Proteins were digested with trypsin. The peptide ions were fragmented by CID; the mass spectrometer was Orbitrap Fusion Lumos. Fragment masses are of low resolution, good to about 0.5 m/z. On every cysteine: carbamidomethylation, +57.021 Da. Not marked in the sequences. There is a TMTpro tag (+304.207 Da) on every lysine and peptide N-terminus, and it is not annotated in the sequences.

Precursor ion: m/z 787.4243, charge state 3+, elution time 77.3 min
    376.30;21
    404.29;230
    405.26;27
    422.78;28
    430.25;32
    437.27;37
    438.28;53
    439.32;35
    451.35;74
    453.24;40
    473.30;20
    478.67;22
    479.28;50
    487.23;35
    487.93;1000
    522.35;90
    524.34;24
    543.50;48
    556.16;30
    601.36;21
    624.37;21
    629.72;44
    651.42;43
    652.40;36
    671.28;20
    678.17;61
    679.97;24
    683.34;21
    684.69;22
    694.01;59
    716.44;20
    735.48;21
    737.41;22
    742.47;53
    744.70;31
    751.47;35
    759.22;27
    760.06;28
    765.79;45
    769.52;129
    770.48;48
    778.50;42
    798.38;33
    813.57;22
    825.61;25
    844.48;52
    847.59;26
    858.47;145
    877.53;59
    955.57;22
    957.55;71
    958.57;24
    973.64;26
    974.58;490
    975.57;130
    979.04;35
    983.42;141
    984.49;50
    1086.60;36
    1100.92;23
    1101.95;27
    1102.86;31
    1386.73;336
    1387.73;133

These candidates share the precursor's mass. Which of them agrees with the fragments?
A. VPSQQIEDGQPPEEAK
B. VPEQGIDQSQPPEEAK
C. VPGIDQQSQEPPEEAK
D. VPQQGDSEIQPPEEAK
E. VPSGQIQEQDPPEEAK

Best fit: A
b and y ions matched in the spectrum: 16 for A, 12 for B, 11 for C, 13 for D and 12 for E.

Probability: 99%
Interpreted peaks: {"a1": 376.30, "b1": 404.29, "b1+i": 405.26, "y1": 451.35, "a2": 473.30, "y6^2": 487.93, "y2": 522.35, "b8^2": 601.36, "y3": 651.42, "b4": 716.44, "b11^2": 742.47, "b5": 844.48, "y5": 877.53, "b15^2": 955.57, "y6": 974.58, "y6+i": 975.57, "y15^2": 979.04, "b7": 1086.60, "b10": 1386.73, "b10+i": 1387.73}